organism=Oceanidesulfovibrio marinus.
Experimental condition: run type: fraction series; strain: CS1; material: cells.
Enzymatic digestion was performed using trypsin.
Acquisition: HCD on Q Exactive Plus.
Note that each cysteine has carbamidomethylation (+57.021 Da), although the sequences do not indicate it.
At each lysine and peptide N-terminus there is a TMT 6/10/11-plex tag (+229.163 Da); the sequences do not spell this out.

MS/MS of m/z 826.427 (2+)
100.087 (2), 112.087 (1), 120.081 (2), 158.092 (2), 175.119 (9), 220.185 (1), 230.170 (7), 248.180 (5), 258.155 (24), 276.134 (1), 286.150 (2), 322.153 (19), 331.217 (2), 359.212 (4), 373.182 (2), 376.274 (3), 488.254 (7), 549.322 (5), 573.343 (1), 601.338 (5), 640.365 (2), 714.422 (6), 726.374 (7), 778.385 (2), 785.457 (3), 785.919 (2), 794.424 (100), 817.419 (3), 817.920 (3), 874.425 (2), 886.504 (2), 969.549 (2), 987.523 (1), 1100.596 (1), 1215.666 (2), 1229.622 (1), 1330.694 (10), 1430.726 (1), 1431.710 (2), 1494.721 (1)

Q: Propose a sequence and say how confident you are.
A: EEILATTVEDM(+15.99)R - 0.99

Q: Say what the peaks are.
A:
- imm R-NH3, 112.087
- y1-NH3, 158.092
- y1, 175.119
- intact tag, 230.170
- y2-CH4SO, 258.155
- y2, 322.153
- a1, 331.217
- b1, 359.212
- y3-CH4SO, 373.182
- b2, 488.254
- a3, 573.343
- b3, 601.338
- b4, 714.422
- b5, 785.457
- parent-CH4SO 2+, 794.424
- parent-H2O 2+, 817.419
- parent-H2O 2+ M+1, 817.920
- y8-CH4SO, 874.425
- b6, 886.504
- b7-H2O, 969.549
- y10-CH4SO, 1100.596
- b9, 1215.666
- b10, 1330.694